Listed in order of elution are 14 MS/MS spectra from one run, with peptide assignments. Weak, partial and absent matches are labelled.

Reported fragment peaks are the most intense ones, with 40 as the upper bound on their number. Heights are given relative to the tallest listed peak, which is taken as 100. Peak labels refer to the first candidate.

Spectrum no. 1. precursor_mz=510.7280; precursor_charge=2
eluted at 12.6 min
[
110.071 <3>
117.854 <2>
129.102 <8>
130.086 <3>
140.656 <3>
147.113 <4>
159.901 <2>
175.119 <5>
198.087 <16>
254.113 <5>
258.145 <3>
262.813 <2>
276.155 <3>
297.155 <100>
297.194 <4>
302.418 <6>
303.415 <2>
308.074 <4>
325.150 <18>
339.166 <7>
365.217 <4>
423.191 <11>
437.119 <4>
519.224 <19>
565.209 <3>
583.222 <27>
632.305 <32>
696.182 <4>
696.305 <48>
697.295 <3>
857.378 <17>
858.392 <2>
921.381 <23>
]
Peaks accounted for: y1 147.113 | y2 276.155 | y3 423.191 | y4 583.222 | y5 696.305 | y8 921.381 | b3 254.113 | b4 325.150 | y1-H2O 129.102 | y1-NH3 130.086 | y2-H2O 258.145 | y4-CH4SO 519.224 | y4-H2O 565.209 | y5-CH4SO 632.305 | y8-CH4SO 857.378 | a4 297.155 | int(D[Dehydrated]GAL) 339.166 | int(C[Carbamidomethyl]M[Oxidation]E) 437.119
What it could be:
* VD[Dehydrated]GALC[Carbamidomethyl]M[Oxidation]EK - fairly confident
Error: -0.2 ppm
Bond coverage: 7 of 8
Source protein: Hemopexin (HPX, P02790)
Observed mass: 1019.441 Da

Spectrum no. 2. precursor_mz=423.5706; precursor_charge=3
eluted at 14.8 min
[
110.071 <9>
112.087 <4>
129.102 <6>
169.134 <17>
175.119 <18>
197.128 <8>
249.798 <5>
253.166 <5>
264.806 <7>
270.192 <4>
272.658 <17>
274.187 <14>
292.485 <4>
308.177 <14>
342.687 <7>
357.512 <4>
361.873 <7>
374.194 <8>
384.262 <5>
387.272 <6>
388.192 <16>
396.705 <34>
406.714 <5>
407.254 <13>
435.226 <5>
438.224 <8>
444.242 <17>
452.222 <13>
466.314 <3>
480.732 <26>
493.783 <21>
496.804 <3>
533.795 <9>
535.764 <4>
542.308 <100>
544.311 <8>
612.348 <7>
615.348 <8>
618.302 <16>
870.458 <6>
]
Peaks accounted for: y1 175.119 | y2 274.187 | y3 387.272 | y6 612.348 | b4 384.262 | b3-H2O 253.166 | immonium R-NH3 112.087
What it could be:
* KAAISGEN[Ammonia-loss]AGLVR - doubtful
Observed mass: 1267.690 Da

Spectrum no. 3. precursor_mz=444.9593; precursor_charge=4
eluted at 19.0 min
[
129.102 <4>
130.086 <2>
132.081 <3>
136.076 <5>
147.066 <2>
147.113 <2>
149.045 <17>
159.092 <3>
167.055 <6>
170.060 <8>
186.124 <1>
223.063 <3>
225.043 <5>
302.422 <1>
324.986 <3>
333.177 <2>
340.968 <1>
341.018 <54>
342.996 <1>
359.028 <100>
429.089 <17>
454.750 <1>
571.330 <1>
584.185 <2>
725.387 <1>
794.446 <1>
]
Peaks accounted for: y1 147.113 | y3 333.177 | y6 794.446 | y7++ 454.750 | y1-H2O 129.102 | y1-NH3 130.086 | immonium Y 136.076 | immonium W 159.092
What it could be:
* WC[Carbamidomethyl]HDNGVNYK[Carbamidomethyl]IGEK - doubtful
Observed mass: 1775.808 Da

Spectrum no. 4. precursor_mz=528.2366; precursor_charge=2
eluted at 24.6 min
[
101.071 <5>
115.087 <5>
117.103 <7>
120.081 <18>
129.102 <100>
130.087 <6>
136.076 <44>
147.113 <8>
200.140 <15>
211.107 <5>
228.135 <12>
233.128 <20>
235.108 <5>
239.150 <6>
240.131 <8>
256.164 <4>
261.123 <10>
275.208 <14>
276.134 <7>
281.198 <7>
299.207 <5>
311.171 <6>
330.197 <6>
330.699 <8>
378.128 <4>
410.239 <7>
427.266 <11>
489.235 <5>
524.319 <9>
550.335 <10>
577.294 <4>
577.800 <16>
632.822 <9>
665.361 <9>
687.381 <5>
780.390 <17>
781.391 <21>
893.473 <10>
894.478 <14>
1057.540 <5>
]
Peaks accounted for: no assignments
What it could be: unknown
Observed mass: 1054.459 Da

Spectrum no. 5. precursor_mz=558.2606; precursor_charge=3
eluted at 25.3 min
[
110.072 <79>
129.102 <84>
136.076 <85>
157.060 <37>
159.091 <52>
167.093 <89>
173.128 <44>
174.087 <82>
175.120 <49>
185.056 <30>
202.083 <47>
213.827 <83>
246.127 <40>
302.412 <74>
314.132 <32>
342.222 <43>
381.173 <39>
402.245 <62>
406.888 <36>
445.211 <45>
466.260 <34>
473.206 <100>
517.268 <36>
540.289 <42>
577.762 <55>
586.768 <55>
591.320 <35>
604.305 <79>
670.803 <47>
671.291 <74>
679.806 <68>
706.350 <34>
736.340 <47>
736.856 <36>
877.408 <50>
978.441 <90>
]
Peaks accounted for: y1 175.120 | y3 402.245 | y4 517.268 | y5 604.305 | y8 877.408 | y9 978.441 | y10++ 586.768 | y11++ 679.806 | y12++ 736.340 | b2 202.083 | y10-H2O++ 577.762 | y11-H2O++ 670.803 | y11-NH3++ 671.291 | b2-NH3 185.056 | a2 174.087 | immonium H 110.072 | immonium W 159.091
What it could be:
* NSLWH[Carbamidomethyl]TGDTSDQVR - leaning
Observed mass: 1671.760 Da

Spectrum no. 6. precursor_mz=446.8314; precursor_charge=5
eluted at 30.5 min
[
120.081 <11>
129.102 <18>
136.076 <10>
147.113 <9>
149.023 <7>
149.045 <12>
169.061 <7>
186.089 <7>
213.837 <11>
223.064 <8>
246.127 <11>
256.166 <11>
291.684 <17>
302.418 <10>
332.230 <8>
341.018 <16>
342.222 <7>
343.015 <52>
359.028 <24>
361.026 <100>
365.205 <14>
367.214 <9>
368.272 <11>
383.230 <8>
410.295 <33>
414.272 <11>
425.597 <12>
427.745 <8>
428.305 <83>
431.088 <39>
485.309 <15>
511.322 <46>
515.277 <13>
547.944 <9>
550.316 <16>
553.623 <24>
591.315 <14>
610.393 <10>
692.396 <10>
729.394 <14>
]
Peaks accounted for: y9++ 550.316 | y9+++ 367.214 | y12++ 729.394 | y14+++ 553.623 | y15+++ 591.315 | b2 186.089 | b2-NH3 169.061
What it could be:
* GQC[Carbamidomethyl]IINSN[Deamidated]KDDRPKDLSLR - doubtful
Observed mass: 2229.121 Da

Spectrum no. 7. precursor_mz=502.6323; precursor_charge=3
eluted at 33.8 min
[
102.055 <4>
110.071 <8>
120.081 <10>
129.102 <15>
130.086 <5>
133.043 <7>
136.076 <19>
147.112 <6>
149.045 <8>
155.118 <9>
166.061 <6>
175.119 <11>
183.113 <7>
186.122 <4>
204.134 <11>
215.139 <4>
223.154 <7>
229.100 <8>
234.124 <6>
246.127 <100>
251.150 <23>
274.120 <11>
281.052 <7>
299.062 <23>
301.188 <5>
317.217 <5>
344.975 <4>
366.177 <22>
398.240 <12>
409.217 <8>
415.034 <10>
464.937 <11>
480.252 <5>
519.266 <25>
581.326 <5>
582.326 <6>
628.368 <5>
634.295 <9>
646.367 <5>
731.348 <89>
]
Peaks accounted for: y1 147.112 | y2 204.134 | y3 317.217 | y11++ 628.368 | y12+++ 464.937 | b2 251.150 | y1-H2O 129.102 | y1-NH3 130.086 | y2-H2O 186.122 | a2 223.154 | immonium E 102.055 | immonium H 110.071
What it could be:
* LHLEGNK[Carbamidomethyl]LQVLGK - doubtful
Observed mass: 1504.875 Da

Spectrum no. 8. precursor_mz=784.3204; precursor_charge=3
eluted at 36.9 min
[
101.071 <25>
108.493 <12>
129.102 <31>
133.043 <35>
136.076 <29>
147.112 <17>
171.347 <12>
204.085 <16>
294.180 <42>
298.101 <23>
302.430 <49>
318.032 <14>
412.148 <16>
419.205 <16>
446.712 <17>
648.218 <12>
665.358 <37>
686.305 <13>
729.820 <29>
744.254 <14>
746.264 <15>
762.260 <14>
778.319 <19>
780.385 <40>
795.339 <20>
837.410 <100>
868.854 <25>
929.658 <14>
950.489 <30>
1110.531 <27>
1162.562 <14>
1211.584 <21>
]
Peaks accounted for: y1 147.112 | y2 294.180 | y6 665.358 | y7 780.385 | y8 837.410 | y8++ 419.205 | y9 950.489 | y10 1110.531 | y11 1211.584 | y12++ 686.305 | y13++ 729.820 | y14++ 795.339 | y15++ 868.854 | b7 762.260 | y1-H2O 129.102 | b3-NH3 298.101 | b4-H2O 412.148 | b7-H2O 744.254 | a1 101.071 | p-H2O+++ 778.319 | immonium C(cam) 133.043
What it could be:
* QGEN[Deamidated]GQM[Oxidation]MSC[Carbamidomethyl]TC[Carbamidomethyl]LGN[Deamidated]GKGEFK - leaning
* Q[Deamidated]GENGQM[Oxidation]MSC[Carbamidomethyl]TC[Carbamidomethyl]LGN[Deamidated]GKGEFK - doubtful
Too few site-determining ions to place the modification firmly.
Source protein: Fibronectin (FN1, P02751)
Observed mass: 2349.939 Da

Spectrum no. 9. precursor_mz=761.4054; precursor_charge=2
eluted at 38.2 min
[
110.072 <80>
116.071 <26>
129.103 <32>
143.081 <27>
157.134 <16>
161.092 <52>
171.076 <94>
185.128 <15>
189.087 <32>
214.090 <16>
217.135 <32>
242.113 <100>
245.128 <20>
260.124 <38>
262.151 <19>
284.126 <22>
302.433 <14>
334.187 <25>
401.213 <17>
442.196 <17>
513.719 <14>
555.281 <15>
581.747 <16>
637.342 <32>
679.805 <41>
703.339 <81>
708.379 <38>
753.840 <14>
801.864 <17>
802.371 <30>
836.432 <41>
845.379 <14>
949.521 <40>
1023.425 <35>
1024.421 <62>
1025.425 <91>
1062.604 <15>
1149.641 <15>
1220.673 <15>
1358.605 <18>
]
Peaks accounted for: y5 637.342 | y6 708.379 | y7 836.432 | y8 949.521 | y9 1062.604 | y10 1149.641 | y11 1220.673 | b3-H2O 284.126 | b5-H2O 442.196 | b6-H2O 555.281
What it could be:
* ETAASLLQAGYK[Carbamidomethyl]GR - leaning
Observed mass: 1520.796 Da

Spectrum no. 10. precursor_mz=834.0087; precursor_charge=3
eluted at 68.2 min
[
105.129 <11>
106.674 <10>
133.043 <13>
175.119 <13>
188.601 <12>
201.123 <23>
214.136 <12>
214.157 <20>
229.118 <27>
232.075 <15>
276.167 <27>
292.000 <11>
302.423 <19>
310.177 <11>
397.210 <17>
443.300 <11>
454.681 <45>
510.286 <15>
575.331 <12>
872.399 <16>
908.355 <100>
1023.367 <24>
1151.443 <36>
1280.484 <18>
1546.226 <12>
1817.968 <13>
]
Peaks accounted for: y1 175.119 | y2 276.167 | y7 908.355 | y7++ 454.681 | y10 1151.443 | y11 1280.484 | b2 229.118 | b3-H2O 310.177 | b4-H2O 397.210 | a2 201.123 | int(AC[Carbamidomethyl]) 232.075 | immonium C(cam) 133.043
What it could be:
* EVVSLTEAC[Carbamidomethyl]C[Carbamidomethyl]AEGADPD[Dehydrated]C[Carbamidomethyl]YDTR - doubtful
* EVVSLTEAC[Carbamidomethyl]C[Carbamidomethyl]AEGADPDC[Carbamidomethyl]YD[Dehydrated]TR - doubtful
Too few site-determining ions to place the modification firmly.
Observed mass: 2499.004 Da

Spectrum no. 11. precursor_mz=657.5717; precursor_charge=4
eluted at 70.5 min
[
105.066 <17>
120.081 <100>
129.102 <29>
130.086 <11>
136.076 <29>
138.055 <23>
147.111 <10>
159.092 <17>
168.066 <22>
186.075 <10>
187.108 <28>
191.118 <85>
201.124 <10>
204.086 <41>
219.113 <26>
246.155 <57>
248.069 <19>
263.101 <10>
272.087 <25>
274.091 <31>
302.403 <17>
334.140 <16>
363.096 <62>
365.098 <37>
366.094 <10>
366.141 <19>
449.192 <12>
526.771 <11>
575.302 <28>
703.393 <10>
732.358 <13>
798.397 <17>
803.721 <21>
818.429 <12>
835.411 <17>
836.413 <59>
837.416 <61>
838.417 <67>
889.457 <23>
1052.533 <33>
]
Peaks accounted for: y1 147.111 | y5 575.302 | y6 703.393 | y7 818.429 | y8 889.457 | y9 1052.533 | y9++ 526.771 | y19+++ 732.358 | y21+++ 803.721 | b2 219.113 | b3 334.140 | y1-H2O 129.102 | y1-NH3 130.086 | a2 191.118 | immonium F 120.081 | immonium Y 136.076 | immonium W 159.092
What it could be:
* AFDVNDEKNWGLSVYADKPETTK - fairly confident
Error: +1.0 ppm
Bond coverage: 9 of 22
Source protein: Alpha-1-acid glycoprotein 1 (ORM1, P02763)
Observed mass: 2626.258 Da

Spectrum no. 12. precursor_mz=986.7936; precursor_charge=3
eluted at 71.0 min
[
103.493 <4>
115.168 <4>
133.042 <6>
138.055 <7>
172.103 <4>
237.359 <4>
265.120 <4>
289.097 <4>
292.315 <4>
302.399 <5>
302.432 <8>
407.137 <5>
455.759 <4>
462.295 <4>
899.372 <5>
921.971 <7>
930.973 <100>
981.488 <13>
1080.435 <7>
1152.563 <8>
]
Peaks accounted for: y4 462.295 | y9 1152.563 | y16++ 930.973 | y17++ 981.488 | b2 265.120 | y16-H2O++ 921.971 | b3-H2O 407.137 | b9-H2O 1080.435 | int(C[Carbamidomethyl]Q) 289.097 | immonium C(cam) 133.042
What it could be:
* YTC[Carbamidomethyl]QGNSWTPPISNSLTC[Carbamidomethyl]EK[Carbamidomethyl]DTLTK - doubtful
Observed mass: 2957.359 Da

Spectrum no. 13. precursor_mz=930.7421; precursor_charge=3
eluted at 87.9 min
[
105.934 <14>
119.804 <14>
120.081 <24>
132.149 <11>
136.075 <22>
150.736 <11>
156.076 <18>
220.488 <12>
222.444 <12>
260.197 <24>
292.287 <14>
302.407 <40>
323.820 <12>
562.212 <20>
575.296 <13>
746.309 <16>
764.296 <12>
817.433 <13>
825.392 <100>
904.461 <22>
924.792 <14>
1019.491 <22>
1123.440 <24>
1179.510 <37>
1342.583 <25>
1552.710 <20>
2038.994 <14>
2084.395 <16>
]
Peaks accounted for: y2 260.197 | y5 575.296 | y7 817.433 | y8 904.461 | y9 1019.491 | y10 1179.510 | y11 1342.583 | y13 1552.710 | y14++ 825.392 | b5-H2O 562.212 | b10-H2O 1123.440 | immonium F 120.081 | immonium Y 136.075
What it could be:
* FASNC[Carbamidomethyl]C[Carbamidomethyl]SINSPPLYC[Carbamidomethyl]DSEIDAELK - fairly confident
Error: +2.2 ppm
Bond coverage: 9 of 23
Source protein: Vitamin D-binding protein (GC, P02774)
Observed mass: 2789.204 Da

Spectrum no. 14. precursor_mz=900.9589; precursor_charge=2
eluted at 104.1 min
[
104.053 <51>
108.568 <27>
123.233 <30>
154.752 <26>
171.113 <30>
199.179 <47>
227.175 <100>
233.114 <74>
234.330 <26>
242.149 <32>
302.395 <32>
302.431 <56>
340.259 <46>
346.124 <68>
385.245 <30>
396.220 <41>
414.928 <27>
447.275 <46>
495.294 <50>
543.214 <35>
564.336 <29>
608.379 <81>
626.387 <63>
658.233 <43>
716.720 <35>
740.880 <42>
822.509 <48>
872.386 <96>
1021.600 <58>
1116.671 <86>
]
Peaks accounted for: y2 233.114 | b2 227.175 | b3 340.259 | b6 626.387 | b8 822.509 | b10 1021.600 | b6-H2O 608.379 | a2 199.179 | int(TED) 346.124 | immonium M 104.053
What it could be:
* ILLQGTPVAQMTEDAVD - fairly confident
Error: +3.2 ppm
Bond coverage: 6 of 16
Source protein: Complement C3 (C3, P01024)
Observed mass: 1799.903 Da

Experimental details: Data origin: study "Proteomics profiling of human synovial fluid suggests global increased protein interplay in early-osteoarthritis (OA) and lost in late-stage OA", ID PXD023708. The sample originates from Homo sapiens. Experimental condition: material: synovial fluid; clinical group: knee osteoarthritis. Digestion: trypsin. The measurements used Q Exactive HF-X as the mass spectrometer and HCD for fragmentation.